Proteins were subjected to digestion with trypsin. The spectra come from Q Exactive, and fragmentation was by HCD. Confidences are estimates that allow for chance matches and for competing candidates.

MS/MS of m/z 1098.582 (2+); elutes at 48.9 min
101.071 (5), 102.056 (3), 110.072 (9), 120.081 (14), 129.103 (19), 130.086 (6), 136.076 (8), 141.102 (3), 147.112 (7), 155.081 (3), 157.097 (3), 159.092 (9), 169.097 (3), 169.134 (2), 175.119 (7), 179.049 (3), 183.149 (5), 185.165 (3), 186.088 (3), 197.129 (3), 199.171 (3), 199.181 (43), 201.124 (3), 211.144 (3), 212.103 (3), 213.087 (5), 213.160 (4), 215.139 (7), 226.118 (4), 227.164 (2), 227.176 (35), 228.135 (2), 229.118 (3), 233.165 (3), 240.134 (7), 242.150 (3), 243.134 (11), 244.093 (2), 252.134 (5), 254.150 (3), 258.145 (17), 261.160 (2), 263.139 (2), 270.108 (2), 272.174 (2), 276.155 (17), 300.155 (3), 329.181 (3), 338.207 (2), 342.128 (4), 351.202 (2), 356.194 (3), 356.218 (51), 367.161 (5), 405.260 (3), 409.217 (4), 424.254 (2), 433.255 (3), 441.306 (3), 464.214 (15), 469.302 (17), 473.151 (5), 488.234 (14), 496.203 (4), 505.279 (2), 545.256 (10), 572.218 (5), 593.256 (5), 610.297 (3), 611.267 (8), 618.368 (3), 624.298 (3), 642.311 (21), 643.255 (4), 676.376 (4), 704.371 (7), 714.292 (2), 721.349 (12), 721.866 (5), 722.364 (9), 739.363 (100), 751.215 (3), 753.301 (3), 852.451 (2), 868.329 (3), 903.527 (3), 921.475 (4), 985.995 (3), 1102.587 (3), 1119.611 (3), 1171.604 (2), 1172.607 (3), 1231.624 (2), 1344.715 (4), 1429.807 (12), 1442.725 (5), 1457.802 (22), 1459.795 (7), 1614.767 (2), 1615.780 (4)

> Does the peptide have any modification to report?
None.

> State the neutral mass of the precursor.
The neutral mass is 2195.149 Da, from (m/z − 1.00728) × 2.

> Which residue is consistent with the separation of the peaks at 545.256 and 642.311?
The gap amounts to 97.055; the matching residue is proline (P) at residue mass 97.053.

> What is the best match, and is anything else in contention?
  LIELLGDGVDRYLPPGPDEK	firm

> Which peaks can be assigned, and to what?
- 102.056: imm. E
- 129.103: y1-H2O
- 130.086: y1-NH3
- 136.076: imm. Y
- 147.112: y1
- 155.081: int PG
- 157.097: int GV
- 183.149: int LP-CO
- 199.181: a2
- 211.144: int LP
- 213.087: int PD
- 215.139: int IE-CO
- 227.176: b2
- 243.134: int IE
- 252.134: int PPG
- 258.145: y2-H2O
- 270.108: int GPD
- 276.155: y2
- 338.207: b3-H2O
- 342.128: int PDE
- 356.218: b3
- 367.161: int PGPD
- 433.255: int RYL
- 441.306: a4
- 464.214: int PPGPD
- 469.302: b4
- 488.234: y4
- 496.203: int PGPDE
- 545.256: y5
- 593.256: int PPGPDE
- 624.298: y6-H2O
- 642.311: y6
- 721.349: y7-H2O
- 721.866: y13 2+
- 722.364: y13 2+ 13C
- 739.363: y7
- 852.451: y8
- 1171.604: y10
- 1172.607: y10 13C
- 1344.715: b12
- 1429.807: a13
- 1442.725: y13
- 1457.802: b13
- 1614.767: y15
- 1615.780: y15 13C

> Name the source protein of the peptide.
Perilipin (A0A1I8IAZ3), residues 268 to 287; the same sequence is also encoded elsewhere (other genes: 3).

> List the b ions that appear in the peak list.
b2, b3, b4, b12 and b13.